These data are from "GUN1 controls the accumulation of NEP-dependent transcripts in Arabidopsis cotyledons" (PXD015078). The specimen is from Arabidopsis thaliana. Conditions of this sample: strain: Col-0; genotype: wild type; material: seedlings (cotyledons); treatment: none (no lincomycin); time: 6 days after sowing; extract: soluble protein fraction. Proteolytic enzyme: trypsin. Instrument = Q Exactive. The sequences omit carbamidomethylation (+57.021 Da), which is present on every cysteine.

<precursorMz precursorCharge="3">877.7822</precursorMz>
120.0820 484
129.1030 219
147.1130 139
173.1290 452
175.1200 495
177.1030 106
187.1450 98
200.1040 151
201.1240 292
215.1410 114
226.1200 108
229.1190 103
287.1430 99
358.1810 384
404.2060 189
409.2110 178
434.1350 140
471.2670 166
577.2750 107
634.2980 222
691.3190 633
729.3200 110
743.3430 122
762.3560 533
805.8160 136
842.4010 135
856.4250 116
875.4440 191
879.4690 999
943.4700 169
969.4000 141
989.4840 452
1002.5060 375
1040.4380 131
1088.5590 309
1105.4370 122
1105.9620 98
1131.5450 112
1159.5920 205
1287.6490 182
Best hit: TVSCADILTIAAQQAVNLAGGPSW[+31.9898]R
Assignment confidence: 40%
Observed mass: 2630.325 Da
Annotated peaks: 173.1290 = a(2), 175.1200 = y(1), 187.1450 = int LT-CO, 200.1040 = int AQ, 201.1240 = b(2), 215.1410 = int LT, 229.1190 = int DI, 434.1350 = int SCAD, 577.2750 = y(4), 634.2980 = y(5), 691.3190 = y(6), 729.3200 = b(7)-H2O, 762.3560 = y(7), 875.4440 = y(8), 989.4840 = y(9), 1088.5590 = y(10), 1159.5920 = y(11), 1287.6490 = y(12)